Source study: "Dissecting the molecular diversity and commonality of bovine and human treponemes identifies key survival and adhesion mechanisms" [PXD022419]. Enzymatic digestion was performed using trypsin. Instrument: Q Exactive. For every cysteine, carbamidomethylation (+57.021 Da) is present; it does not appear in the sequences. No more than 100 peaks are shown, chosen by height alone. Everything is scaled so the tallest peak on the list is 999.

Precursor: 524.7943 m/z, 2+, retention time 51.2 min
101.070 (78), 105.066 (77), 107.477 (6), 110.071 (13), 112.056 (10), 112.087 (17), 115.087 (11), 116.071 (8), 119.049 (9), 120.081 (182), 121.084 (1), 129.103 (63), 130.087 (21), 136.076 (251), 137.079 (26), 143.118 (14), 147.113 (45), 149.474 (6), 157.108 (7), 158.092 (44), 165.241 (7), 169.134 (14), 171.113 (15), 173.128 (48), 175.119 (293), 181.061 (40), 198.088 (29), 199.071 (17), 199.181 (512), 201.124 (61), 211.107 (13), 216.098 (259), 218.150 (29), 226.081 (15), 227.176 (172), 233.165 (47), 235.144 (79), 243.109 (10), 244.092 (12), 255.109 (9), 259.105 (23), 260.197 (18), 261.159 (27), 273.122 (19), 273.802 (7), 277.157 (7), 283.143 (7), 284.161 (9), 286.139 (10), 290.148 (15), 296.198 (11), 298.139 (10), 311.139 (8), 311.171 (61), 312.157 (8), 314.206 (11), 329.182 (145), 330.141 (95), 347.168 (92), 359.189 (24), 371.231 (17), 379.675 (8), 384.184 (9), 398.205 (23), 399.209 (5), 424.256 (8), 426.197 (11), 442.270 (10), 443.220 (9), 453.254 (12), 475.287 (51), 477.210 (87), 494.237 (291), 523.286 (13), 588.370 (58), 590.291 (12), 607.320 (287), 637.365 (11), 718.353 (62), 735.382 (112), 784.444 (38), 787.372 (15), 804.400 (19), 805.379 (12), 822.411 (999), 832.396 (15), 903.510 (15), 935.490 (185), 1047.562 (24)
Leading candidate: LLSQLFGDR
Assignment confidence: very strong, 99%
Formula: C47H77N13O14 | Calculated monoisotopic mass: 1047.5713 Da | Matched intensity: 77% | From protein: Pyruvate ferredoxin/flavodoxin oxidoreductase (TPE_0803, S6A867) | Protein positions: 831-839
Labelled peaks: 101.070 Q immonium, 112.087 R-NH3 immonium, 120.081 F immonium, 121.084 F immonium+i, 157.108 y1-H2O, 158.092 y1-NH3, 173.128 internal LS-CO, 175.119 y1, 198.088 internal SQ-H2O, 199.181 a2, 201.124 internal LS, 216.098 internal SQ, 227.176 b2, 233.165 internal LF-CO, 261.159 internal LF, 273.122 y2-NH3, 290.148 y2, 296.198 b3-H2O, 311.171 internal LSQ-H2O, 314.206 b3, 329.182 internal LSQ, 330.141 y3-NH3, 347.168 y3, 359.189 y6-H2O²⁺, 424.256 b4-H2O, 442.270 b4, 477.210 y4-NH3, 494.237 y4, 590.291 y5-NH3, 607.320 y5, 718.353 y6-NH3, 735.382 y6, 804.400 y7-H2O, 805.379 y7-NH3, 822.411 y7, 935.490 y8